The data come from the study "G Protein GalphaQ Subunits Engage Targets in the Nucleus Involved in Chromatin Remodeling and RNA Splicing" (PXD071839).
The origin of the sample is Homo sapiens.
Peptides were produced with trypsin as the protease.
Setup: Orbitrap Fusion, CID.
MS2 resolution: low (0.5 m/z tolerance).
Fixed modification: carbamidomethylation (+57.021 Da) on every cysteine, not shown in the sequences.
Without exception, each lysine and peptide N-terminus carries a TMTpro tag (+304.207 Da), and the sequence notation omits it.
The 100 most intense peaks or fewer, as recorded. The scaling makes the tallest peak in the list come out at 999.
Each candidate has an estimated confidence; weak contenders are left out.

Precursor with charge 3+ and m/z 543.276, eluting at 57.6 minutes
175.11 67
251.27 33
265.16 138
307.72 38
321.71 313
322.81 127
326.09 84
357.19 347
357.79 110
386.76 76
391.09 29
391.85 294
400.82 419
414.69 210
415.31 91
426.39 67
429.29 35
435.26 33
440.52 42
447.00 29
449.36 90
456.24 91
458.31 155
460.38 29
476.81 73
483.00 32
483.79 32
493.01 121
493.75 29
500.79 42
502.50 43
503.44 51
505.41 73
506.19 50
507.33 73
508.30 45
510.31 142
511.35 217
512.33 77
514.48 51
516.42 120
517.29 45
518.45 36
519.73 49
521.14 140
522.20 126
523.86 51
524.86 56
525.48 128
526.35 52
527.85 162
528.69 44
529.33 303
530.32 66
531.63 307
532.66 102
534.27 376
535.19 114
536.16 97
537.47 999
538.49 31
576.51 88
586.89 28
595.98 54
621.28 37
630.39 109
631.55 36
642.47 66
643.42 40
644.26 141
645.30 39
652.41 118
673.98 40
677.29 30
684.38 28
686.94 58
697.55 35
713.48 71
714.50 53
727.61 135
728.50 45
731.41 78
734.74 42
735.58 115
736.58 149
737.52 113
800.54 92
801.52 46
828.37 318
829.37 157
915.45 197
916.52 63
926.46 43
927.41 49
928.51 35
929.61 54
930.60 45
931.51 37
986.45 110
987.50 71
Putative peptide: SHIASPSPCPDR [firm]
Explained intensity: 49%; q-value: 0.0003; Source protein: Centriole and centriolar satellite protein OFD1 (OFD1, O75665); Position in protein: 758-769; Species: Homo sapiens; Precursor neutral mass: 1626.806 Da
Peak identities: 175.11 y1; 265.16 b2++; 321.71 b3++; 357.19 b4++; 400.82 b5++; 414.69 y7++; 449.36 b6++ or y8-H2O++; 458.31 y8++; 493.01 b7++; 493.75 y9++; 511.35 b2-H2O; 512.33 b2-H2O isotope; 529.33 b2; 530.32 b2 isotope; 537.47 precursor-H2O+++; 621.28 b9++; 642.47 b3; 644.26 y5; 645.30 y5 isotope; 713.48 b4; 727.61 b11++; 731.41 y6; 800.54 b5; 801.52 b5 isotope; 828.37 y7; 829.37 y7 isotope; 915.45 y8; 916.52 y8 isotope; 986.45 y9; 987.50 y9 isotope